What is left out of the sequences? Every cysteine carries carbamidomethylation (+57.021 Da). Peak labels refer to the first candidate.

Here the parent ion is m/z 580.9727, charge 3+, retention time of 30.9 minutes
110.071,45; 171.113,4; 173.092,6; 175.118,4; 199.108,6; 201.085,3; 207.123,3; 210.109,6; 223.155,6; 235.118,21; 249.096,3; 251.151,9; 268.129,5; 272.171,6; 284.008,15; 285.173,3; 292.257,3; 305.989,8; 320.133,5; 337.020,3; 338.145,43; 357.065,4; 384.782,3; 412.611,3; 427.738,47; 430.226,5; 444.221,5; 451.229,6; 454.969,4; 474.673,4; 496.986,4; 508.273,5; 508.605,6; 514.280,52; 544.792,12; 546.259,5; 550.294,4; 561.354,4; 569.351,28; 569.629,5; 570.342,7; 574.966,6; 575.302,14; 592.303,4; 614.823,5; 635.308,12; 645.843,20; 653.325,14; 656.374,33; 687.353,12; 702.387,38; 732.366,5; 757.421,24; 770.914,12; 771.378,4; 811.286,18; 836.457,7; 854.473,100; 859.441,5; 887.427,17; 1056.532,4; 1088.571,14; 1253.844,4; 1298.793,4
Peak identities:
- 175.118: y1+ +R
- 272.171: y2+ +P
- 569.351: y5+ +PLS
- 285.173: y5++
- 656.374: y6+ +S
- 757.421: y7+ +T
- 854.473: y8+ +P
- 427.738: y8++
- 1088.571: y10+ +PH
- 544.792: y10++
- 645.843: y12++ +TT
- 702.387: y13++ +L
- 770.914: y14++ +H
- 514.280: y14+++
- 201.085: b2+ +AE
- 338.145: b3+ +H
- 451.229: b4+ +L
- 653.325: b6+ +TT
- 887.427: b8+ +PH
- 444.221: b8++
- 635.308: b12++
- 836.457: y8-H2O+
- 320.133: b3-H2O+
- 732.366: b7-H2O+
- 173.092: a2+
- 859.441: a8+
- 574.966: prec-H2O+++
- 575.302: prec-NH3+++
- 171.113: internal TP-CO
- 199.108: internal TP
- 207.123: internal PH-CO
- 223.155: internal HL-CO
- 235.118: internal PH
- 251.151: internal HL
- 110.071: Imm-H
Putative peptide: AEHLTTPHPTSPLSPR
Reliability: 99%
Next best: n/a
Modified residues: none
Calculated monoisotopic mass: 1739.8955 Da
Share of listed intensity explained: 80%
Bonds covered: 11 of 15

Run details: The sample was obtained from Homo sapiens. The protein sample was treated with trypsin for digestion. The technique used to fragment the peptides was HCD.